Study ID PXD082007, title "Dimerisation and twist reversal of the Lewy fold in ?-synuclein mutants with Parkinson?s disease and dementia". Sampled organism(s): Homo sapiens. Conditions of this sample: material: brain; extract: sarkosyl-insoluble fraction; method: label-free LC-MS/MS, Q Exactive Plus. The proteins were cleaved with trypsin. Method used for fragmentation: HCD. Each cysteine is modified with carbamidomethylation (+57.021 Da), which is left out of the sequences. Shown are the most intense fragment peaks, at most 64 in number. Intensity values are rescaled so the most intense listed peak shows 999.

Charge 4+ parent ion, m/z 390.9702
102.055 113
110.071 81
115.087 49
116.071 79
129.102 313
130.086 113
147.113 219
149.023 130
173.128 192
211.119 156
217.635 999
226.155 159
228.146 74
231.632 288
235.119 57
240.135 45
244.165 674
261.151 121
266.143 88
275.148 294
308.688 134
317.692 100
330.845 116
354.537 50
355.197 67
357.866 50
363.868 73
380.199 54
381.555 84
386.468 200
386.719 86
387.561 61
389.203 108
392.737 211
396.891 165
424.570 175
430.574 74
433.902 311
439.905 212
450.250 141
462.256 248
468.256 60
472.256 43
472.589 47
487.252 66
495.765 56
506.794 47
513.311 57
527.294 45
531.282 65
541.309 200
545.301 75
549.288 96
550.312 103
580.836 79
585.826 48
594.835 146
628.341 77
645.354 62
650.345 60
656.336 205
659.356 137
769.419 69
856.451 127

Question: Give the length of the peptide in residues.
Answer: It contains 14 residues.

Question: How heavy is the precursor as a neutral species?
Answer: Take the m/z, subtract 1.00728, multiply what remains by 4, and you get 1559.852 Da.

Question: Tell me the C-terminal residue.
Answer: It is lysine (K).

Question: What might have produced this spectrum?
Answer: ARPHSIDGRVVEPK
Match probability: 99%

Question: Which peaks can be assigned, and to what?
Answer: 244.165 is y2; 129.102 is y1-H2O; 275.148 is b5^2; 231.632 is b4^2; 462.256 is b4; 147.113 is y1; 439.905 is b12^3; 392.737 is y7^2; 386.468 is precursor-H2O^4; 541.309 is y10-H2O^2; 396.891 is b11^3; 226.155 is y2-H2O; 211.119 is b2-NH3; 594.835 is b11^2; 450.250 is y8^2; 659.356 is b12^2; 330.845 is b9^3; 130.086 is y1-NH3; 102.055 is E immonium; 389.203 is b7^2; 550.312 is y10^2; 549.288 is b5; 266.143 is b5-H2O^2; 386.719 is precursor-H2O^4+i; 110.071 is H immonium; 545.301 is b10^2; 228.146 is b2; 363.868 is b10^3; 355.197 is y3-H2O; 487.252 is b9-NH3^2; 531.282 is b5-H2O; 650.345 is b12-H2O^2; 235.119 is int PH; 495.765 is b9^2; 380.199 is b7-H2O^2; 585.826 is b11-H2O^2; 506.794 is y9^2; 472.589 is b13^3+i; 472.256 is b13^3

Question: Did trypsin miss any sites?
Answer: 1 missed: after R9.

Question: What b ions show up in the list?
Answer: b2, b4, b5, b7, b9, b10, b11, b12 and b13.

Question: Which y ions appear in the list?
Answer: y1, y2, y7, y8, y9 and y10.